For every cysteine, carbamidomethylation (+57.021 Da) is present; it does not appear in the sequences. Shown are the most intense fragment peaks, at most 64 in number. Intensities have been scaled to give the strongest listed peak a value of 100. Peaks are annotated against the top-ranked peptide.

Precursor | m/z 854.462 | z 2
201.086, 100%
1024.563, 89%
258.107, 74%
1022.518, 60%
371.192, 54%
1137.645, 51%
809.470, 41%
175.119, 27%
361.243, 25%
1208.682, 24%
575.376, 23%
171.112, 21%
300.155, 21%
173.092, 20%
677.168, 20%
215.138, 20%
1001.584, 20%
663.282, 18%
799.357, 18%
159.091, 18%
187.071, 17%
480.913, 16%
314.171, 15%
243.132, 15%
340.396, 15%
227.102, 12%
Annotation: int. LG at 171.11; a2+ at 173.09; int. GE at 187.07; b2+ at 201.09; int. TI at 215.14; int. EL at 243.13; int. GEA at 258.11; int. ELG at 300.16; b3+ at 314.17; y3+ at 361.24; b4+ at 371.19; y5+ at 575.38; y7+ at 809.47; y9+ at 1024.56; y10+ at 1137.65; y11+ at 1208.68
Top hit: AELGEAISQAYTITIK, probability 99%
Elemental formula: C76H126N18O26
Calculated monoisotopic mass: 1706.9091 Da
Cleavages seen: 9 of 15
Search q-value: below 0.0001
Taxon: Pseudomonas aeruginosa

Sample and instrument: The sample originates from Pseudomonas aeruginosa PAO1. Experimental condition: material: cells; medium: M9 minimal medium; time: 16 h (mid-log phase). enzyme=trypsin. Instrument | Q Exactive.